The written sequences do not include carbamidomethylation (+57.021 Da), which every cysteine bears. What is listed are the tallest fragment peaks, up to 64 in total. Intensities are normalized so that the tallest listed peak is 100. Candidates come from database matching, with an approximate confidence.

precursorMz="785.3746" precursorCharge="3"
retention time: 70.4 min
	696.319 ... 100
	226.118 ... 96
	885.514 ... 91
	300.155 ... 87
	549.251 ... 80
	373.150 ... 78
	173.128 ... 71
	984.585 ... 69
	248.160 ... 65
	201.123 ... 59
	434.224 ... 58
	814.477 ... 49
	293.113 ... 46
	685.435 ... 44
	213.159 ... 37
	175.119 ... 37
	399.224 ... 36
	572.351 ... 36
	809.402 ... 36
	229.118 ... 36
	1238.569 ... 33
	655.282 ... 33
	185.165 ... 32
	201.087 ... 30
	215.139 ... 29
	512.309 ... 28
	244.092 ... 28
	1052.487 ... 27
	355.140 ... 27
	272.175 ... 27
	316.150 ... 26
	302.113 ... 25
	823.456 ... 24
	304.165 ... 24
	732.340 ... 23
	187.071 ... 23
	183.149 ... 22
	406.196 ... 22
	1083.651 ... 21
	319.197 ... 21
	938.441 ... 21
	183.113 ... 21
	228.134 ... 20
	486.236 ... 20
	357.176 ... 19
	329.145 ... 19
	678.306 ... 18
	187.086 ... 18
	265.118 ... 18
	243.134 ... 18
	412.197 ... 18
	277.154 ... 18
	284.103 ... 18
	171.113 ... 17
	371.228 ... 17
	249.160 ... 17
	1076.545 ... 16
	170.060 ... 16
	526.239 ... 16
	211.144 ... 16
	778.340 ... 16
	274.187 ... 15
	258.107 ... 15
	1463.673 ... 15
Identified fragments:
y2+ +TK 248.160
y4+ +GE 434.224
y5+ +D 549.251
y6+ +F 696.319
y7+ +I 809.402
y8+ +E 938.441
y9+ +N 1052.487
y10+ +W 1238.569
y12+ +PQ 1463.673
y12++ 732.340
b2+ +AD 187.071
b3+ +W 373.150
b4+ +L 486.236
b6+ +YE 778.340
y6-H2O+ 678.306
b3-H2O+ 355.140
int. NEI 357.176
int. LYE 406.196
int. PQW 412.197
int. PQWN 526.239
int. PQWNE 655.282
Proposed sequence: ADWLYELPQWNEIFDGETK (confidence 0.99)
Molecular formula: C110H152N24O34
Calculated mass: 2353.0903 Da
Matched intensity: 35%
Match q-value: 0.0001
Protein match: SEC-C domain-containing protein (RIL182_01641, C7G7Y5)
Position in protein: 109-127
Taxon: Roseburia intestinalis
Observed mass: 2353.102 Da
Order not fixed by the main ion series: A1-D2, Y5-E6, P8-Q9, G16-E17, T18-K19

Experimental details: The specimen is from Roseburia intestinalis L1-82. Sample details: strain: L1-82; genome: PRJNA30005; medium: YCFA with 0.5% glucose; time: mid-exponential phase. Protein digestion was performed with trypsin. MS2 spectra: HCD, acquired on Q Exactive.